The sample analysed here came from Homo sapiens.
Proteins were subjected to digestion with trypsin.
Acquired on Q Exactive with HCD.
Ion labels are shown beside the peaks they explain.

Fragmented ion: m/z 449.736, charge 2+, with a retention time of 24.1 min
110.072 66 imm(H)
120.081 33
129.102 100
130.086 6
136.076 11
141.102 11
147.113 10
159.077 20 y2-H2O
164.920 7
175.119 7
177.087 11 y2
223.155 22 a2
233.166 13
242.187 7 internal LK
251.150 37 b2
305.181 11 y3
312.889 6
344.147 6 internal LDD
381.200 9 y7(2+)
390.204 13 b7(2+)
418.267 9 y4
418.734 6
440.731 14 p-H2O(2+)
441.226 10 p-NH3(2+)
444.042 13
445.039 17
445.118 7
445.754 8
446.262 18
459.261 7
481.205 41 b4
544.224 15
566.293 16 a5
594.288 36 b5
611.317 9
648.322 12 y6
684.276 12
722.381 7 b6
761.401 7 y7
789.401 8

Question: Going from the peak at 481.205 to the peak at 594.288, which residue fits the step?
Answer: The peaks are 113.083 apart, matching leucine or isoleucine (L/I) with residue mass 113.084.

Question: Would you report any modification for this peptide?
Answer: No.

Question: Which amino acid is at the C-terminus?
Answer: T, threonine.

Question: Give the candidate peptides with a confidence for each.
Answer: HLDDLKGT
Confidence: 99%